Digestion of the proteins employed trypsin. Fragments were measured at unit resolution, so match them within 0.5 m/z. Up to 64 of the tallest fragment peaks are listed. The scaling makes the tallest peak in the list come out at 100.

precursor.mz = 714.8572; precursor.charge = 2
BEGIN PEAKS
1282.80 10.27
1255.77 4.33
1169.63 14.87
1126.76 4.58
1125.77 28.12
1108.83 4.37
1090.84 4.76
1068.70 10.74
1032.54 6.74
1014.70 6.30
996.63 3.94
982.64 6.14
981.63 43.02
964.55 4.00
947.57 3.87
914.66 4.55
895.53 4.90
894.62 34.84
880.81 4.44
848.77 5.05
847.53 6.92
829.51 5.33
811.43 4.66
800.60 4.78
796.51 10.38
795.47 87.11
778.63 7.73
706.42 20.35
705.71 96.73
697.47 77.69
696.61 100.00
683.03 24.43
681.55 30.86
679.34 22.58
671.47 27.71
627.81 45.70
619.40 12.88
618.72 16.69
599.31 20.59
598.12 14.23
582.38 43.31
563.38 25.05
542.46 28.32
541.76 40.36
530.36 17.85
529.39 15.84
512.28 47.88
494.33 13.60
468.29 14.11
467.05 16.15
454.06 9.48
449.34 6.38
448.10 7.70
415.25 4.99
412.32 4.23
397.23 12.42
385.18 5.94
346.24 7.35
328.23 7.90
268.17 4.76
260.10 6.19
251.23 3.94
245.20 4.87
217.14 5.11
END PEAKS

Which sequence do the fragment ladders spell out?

From precursor m/z 714.8572 and charge 2+, the neutral mass comes to 1427.700 Da.

Beginning at water plus a proton (19.018), read the y ions from the C-terminus:
y? 397.23: +378.21 = a stretch that the mass alone does not identify
y? 582.38: +185.15 = a gap that could be A + N, or G + K/Q
y? 681.55: +99.17 = V
y? 795.47: +113.92 = N
y? 894.62: +99.15 = V
y? 981.63: +87.01 = S
y? 1068.70: +87.07 = S
y? 1125.77: +57.07 = G
Delta (MH+ - last y): 302.94 = a gap that could be F + R, or M(+15.99) + R

b series, read from the N-terminus, beginning at a proton (1.007):
b? 847.53: +846.52 = a stretch that the mass alone does not identify
b? 1032.54: +185.01 = a gap that could be A + N, or G + K/Q
b? 1169.63: +137.09 = H
b? 1282.80: +113.17 = L/I
How far from the last b ion to MH+ minus water? 127.90 = K/Q

What the steps support is [gap 302.94]GSSVNV[gap 185.01]HL(K/Q); they leave the rest open. L stands for leucine or isoleucine, which have the same mass.

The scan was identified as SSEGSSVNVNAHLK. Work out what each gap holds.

Gap 302.94 -> SSE (303.107)
Gap 185.01 -> NA (185.080)
Its calculated mass is 1427.700 Da, and the precursor gives 1427.700.

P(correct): 0.99
Assignments:
397.23  y3+
582.38  y5+
681.55  y6+
795.47  y7+
894.62  y8+
981.63  y9+
1068.70  y10+
1125.77  y11+
563.38  y11++
627.81  y12++
671.47  y13++
847.53  b9+
1032.54  b11+
1169.63  b12+
1282.80  b13+
964.55  y9-NH3+
829.51  b9-H2O+
705.71  prec-H2O++
796.51  y7+ M+1
895.53  y8+ M+1
982.64  y9+ M+1
1126.76  y11+ M+1